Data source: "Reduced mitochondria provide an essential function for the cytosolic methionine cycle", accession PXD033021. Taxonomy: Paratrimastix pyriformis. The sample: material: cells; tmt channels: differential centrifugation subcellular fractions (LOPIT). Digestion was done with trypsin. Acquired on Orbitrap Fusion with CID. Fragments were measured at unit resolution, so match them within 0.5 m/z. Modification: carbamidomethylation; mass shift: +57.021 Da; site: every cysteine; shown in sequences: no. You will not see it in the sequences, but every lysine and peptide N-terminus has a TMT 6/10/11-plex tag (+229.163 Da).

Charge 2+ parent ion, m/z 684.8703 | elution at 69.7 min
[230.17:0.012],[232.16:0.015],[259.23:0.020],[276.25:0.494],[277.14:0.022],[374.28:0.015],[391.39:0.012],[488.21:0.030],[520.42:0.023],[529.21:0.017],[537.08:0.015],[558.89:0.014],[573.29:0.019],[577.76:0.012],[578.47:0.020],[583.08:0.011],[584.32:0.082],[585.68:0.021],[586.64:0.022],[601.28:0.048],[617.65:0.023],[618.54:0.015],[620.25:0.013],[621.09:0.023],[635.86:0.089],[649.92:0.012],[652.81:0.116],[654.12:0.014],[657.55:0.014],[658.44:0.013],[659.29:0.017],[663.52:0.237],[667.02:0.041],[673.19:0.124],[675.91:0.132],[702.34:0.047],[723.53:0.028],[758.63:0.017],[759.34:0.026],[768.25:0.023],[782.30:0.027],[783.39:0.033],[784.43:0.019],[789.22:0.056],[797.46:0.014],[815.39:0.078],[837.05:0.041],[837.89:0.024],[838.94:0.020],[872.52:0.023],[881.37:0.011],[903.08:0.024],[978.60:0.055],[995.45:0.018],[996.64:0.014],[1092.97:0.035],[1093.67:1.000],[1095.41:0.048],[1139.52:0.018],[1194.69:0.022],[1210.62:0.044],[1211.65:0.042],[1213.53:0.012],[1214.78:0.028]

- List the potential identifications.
  GSNITLYDTR, firm, 99%

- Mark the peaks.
  1093.67 (b8) | 276.25 (y2) | 675.91 (parent-H2O²⁺) | 584.32 (b4-NH3) | 815.39 (b6) | 978.60 (b7) | 601.28 (b4) | 702.34 (b5) | 488.21 (b3) | 768.25 (y6) | 1194.69 (b9)